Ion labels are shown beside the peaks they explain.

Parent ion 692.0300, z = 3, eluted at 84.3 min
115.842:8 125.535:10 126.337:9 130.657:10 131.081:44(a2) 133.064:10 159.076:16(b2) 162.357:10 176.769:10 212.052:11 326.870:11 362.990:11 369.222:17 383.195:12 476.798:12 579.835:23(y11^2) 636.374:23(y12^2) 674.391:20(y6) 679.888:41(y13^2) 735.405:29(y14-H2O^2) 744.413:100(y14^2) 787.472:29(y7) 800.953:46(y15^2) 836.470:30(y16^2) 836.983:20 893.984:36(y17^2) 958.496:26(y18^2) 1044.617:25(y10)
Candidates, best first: {"SAEDAIESLNGTVIGKNTVR": "99%"}
Theoretical neutral mass: 2073.0702 Da | Bond coverage: 11 of 19 | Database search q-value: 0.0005 | Measured neutral mass: 2073.068 Da

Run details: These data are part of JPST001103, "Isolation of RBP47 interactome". The sample was prepared from Arabidopsis thaliana. The study asks whether the stress granule protein TSN acts as a scaffold for stress granule composition in Arabidopsis. GFP-RBP47 protein complexes were immunoprecipitated from leaves of wild-type and tsn1 tsn2 double knockout plants under normal (23°C) or heat stress (39°C, 60 min) conditions. Free-GFP plants were the control, with two biological replicates. Sample conditions: material: leaf; extract: anti-GFP immunoprecipitate, on-bead tryptic digest. Proteolytic enzyme: trypsin. Spectra were acquired on LTQ Orbitrap.